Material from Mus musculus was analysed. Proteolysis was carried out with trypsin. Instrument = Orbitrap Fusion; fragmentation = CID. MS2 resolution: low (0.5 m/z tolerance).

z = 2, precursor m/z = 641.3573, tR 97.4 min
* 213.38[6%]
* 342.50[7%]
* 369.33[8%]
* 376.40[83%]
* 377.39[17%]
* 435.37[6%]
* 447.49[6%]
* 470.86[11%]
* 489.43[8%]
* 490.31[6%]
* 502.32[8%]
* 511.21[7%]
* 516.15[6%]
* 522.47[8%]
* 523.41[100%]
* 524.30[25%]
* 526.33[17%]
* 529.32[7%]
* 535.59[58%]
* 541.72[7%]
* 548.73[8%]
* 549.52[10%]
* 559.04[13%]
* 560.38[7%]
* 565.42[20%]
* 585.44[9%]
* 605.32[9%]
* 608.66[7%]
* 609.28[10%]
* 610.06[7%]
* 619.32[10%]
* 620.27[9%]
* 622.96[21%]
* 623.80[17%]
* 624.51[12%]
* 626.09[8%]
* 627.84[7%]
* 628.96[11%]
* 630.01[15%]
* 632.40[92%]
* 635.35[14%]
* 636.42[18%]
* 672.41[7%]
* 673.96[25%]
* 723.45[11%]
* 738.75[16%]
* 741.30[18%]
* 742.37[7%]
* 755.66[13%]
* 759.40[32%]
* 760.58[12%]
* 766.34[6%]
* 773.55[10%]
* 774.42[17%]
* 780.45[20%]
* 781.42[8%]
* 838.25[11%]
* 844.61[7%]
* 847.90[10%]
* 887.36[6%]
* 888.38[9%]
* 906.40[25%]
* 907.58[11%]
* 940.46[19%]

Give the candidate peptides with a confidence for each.
LVEC(+57.02)GSLFK(+229.16)
Match probability: 0.99

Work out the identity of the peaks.
376.40: y1+ | 377.39: y1+ isotope | 470.86: y6++ | 502.32: b4+ | 523.41: y2+ | 524.30: y2+ isotope | 535.59: y7++ | 632.40: prec-H2O++ | 636.42: y3+ | 723.45: y4+ | 741.30: b7-H2O+ | 759.40: b7+ | 760.58: b7+ isotope | 780.45: y5+ | 781.42: y5+ isotope | 888.38: b8-H2O+ | 906.40: b8+ | 907.58: b8+ isotope | 940.46: y6+

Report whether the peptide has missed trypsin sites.
None were missed.

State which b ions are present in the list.
b4, b7 and b8.

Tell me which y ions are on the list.
y1, y2, y3, y4, y5, y6 and y7.